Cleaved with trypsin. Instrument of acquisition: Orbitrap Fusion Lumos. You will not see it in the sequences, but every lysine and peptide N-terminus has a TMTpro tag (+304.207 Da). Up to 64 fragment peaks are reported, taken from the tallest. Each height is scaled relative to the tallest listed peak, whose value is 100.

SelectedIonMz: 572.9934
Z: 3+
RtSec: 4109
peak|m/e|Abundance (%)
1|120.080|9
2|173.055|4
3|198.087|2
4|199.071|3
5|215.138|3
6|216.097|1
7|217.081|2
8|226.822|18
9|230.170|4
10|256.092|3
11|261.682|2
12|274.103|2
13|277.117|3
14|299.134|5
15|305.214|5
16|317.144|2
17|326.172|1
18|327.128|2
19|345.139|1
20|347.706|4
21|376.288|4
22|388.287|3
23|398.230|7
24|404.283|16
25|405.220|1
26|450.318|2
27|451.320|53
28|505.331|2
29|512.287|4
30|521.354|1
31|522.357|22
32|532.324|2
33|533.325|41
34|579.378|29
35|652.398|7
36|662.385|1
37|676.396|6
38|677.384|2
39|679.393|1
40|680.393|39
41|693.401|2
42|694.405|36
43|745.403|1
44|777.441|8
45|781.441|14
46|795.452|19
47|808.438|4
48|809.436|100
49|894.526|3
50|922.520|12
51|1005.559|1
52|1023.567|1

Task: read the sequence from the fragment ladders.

The precursor at m/z 572.9934, charge 3+, has a neutral mass of 1715.958 Da.

y ladder, read from the C-terminal end, beginning with water plus a proton (19.018):
y1 451.320: +432.302 = K(+304.21)
y2 522.357: +71.037 = A
y3 579.378: +57.021 = G
y4 694.405: +115.027 = perhaps D
y5 795.452: +101.047 = T
From the final y ion to the whole peptide (MH+): 921.51 = a gap of unknown composition

Reading the b ions from the N-terminus, with a proton (1.007) as the start:
b1 404.283: +403.276 = V with the terminal +304.21
b2 533.325: +129.042 = E
b3 680.393: +147.068 = F
b4 809.436: +129.043 = E
b5 922.520: +113.084 = L/I
b6 1023.567: +101.047 = T

These steps get as far as VEFELT[115.027]GAK, leaving the gaps open. Leu and Ile weigh the same, so both are written L.

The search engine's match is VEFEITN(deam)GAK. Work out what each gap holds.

Gap 115.027 -> N(deam) (115.027)
Calculated mass 1715.959 Da; observed 1715.958 Da.

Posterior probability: 0.99
Marked peaks: 120.080 Imm-F; 173.055 int(N(deam)G); 199.071 int(TN(deam)-H2O); 215.138 int(IT); 217.081 int(TN(deam)); 256.092 int(TN(deam)G-H2O); 261.682 y2^2; 274.103 int(TN(deam)G); 277.117 int(EF); 305.214 tag ion; 345.139 int(TN(deam)GA); 347.706 y4^2; 376.288 a1; 398.230 y5^2; 404.283 b1; 451.320 y1; 505.331 a2; 522.357 y2; 533.325 b2; 579.378 y3; 652.398 a3; 662.385 b3-H2O; 676.396 y4-H2O; 677.384 y4-NH3; 680.393 b3; 694.405 y4; 777.441 y5-H2O; 781.441 a4; 795.452 y5; 809.436 b4; 894.526 a5; 922.520 b5; 1005.559 b6-H2O; 1023.567 b6